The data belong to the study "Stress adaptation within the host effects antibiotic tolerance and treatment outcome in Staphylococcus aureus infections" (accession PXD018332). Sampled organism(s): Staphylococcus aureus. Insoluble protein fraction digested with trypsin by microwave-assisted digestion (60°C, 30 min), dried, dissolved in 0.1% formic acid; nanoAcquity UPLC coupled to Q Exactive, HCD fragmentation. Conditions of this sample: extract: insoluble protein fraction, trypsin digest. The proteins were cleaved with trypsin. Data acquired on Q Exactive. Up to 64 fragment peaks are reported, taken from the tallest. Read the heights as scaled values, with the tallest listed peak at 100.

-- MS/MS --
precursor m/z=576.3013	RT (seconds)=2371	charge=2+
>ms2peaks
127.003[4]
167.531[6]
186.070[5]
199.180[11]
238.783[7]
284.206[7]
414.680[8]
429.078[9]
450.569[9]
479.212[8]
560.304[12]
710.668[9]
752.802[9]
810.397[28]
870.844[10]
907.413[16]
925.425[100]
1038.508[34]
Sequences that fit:
#1 ILDSYLENGK [very likely]
Chemical formula: C51H82N12O18
Error: +0.9 ppm
Intensity explained: 72%
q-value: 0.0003
Observed mass: 1150.588 Da
Order not shown by the fragments: S4-Y5, L6-K10
Fragment annotation: a2 199.18 | int. LDSY 479.21 | y5 560.30 | y7 810.40 | y8-H2O 907.41 | y8 925.43 | y9 1038.51